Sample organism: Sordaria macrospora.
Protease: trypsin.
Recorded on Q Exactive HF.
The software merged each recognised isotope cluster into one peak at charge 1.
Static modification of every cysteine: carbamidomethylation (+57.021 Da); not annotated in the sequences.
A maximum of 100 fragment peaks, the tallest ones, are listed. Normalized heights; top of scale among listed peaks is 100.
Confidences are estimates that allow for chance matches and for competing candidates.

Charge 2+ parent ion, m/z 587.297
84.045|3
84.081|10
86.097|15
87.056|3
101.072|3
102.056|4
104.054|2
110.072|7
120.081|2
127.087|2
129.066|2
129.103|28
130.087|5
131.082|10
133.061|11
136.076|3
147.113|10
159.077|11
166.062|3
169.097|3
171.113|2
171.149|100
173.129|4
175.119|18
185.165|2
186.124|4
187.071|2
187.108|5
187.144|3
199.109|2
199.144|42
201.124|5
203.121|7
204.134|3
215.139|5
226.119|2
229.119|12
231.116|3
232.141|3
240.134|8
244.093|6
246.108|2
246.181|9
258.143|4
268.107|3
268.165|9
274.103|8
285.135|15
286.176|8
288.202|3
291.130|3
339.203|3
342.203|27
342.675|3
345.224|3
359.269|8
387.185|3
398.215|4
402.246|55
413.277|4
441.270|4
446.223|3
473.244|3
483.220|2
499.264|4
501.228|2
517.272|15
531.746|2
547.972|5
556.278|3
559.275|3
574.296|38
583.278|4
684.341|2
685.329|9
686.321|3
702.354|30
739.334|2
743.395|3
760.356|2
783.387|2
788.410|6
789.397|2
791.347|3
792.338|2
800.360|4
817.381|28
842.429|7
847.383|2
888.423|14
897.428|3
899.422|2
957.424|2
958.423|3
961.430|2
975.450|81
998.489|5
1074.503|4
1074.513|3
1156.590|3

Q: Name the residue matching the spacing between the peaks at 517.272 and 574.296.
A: Peak-to-peak difference 57.024; matches glycine (G), residue mass 57.021.

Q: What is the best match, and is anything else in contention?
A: VVSADQGN[+0.9840]GGLR
Confidence: confident, 99%

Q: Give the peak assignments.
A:
  84.045 Imm-Q-NH3
  86.097 Imm-L/I
  101.072 Imm-Q
  131.082 internal SA-CO
  159.077 internal SA
  169.097 internal VS-H2O
  171.113 internal GL
  171.149 a2
  175.119 y1
  187.071 internal AD
  187.108 internal VS
  199.144 b2
  244.093 internal DQ
  268.165 b3-H2O
  274.103 internal SAD
  286.176 b3
  288.202 y2
  339.203 b4-H2O
  345.224 y3
  402.246 y4
  517.272 y5
  574.296 y6
  583.278 b6-NH3
  685.329 y7-NH3
  702.354 y7
  800.360 y8-NH3
  817.381 y8
  888.423 y9
  958.423 y10-NH3
  975.450 y10
  1074.513 y11

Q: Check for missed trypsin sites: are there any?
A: None were missed.

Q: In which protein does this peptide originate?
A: Uncharacterized protein (SMACR_01474, A0A8S8ZUC3), residues 164 to 175.